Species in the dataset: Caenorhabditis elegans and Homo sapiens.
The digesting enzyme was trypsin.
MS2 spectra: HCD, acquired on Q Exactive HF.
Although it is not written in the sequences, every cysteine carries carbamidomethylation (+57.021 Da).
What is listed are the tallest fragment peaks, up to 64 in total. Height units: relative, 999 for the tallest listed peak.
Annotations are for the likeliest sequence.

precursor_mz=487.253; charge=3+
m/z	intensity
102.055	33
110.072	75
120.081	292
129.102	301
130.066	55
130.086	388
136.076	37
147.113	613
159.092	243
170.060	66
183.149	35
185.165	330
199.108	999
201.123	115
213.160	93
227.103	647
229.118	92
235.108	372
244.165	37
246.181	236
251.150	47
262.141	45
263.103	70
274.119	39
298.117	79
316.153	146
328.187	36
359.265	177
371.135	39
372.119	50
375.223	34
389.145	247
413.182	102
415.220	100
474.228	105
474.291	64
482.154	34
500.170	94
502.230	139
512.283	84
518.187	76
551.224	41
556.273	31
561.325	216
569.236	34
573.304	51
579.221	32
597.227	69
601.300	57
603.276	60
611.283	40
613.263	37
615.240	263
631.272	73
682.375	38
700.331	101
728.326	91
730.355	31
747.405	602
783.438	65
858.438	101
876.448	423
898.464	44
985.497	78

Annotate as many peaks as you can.
m/z 110.07: imm(H)
m/z 120.08: imm(F)
m/z 129.10: y1-H2O
m/z 130.09: y1-NH3
m/z 147.11: y1
m/z 185.17: a2
m/z 213.16: b2
m/z 262.14: y2
m/z 328.19: b3
m/z 375.22: y3
m/z 512.28: y4
m/z 783.44: y7
m/z 898.46: y8
m/z 985.50: y9

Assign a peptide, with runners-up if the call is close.
VLDFSDTGIHLDK
ID confidence: 0.99

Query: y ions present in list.
y1, y2, y3, y4, y7, y8 and y9.